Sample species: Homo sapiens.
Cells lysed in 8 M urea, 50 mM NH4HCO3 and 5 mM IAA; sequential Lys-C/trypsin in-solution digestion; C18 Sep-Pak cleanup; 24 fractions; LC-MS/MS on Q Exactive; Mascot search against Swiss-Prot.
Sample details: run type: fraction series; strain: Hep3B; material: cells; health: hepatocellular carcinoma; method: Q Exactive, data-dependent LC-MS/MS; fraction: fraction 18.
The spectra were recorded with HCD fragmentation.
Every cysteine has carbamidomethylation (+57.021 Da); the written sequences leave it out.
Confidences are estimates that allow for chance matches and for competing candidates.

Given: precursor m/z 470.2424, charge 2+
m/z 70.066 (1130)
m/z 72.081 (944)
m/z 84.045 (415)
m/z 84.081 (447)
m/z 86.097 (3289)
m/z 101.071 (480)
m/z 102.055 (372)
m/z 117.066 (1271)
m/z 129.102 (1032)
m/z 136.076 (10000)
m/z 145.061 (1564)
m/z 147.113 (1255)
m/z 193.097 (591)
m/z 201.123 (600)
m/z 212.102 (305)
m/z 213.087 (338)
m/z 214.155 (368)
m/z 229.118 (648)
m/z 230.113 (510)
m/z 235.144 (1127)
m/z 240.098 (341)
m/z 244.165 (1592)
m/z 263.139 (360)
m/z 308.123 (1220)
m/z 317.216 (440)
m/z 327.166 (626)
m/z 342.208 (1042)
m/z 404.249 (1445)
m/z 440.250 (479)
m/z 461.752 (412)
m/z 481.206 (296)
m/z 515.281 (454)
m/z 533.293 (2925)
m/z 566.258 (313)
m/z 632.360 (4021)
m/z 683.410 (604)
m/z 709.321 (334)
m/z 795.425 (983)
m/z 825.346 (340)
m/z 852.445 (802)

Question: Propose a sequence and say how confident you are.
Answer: SGYVESGLK, probability 99%

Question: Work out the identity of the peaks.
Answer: y1 +K (147.113); y3 +GL (317.216); y4 +S (404.249); y5 +E (533.293); y6 +V (632.360); y7 +Y (795.425); y8 +G (852.445); b2 +SG (145.061); b3 +Y (308.123); y1-H2O (129.102); y5-H2O (515.281); a2 (117.066); VE-CO internal (201.123); VE internal (229.118); YV-CO internal (235.144); YV internal (263.139); immonium V (72.081); immonium E-H2O (84.045); immonium K-NH3 (84.081); immonium L/I (86.097); immonium E (102.055); immonium Y (136.076)

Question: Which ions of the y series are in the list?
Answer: y1, y3, y4, y5, y6, y7 and y8.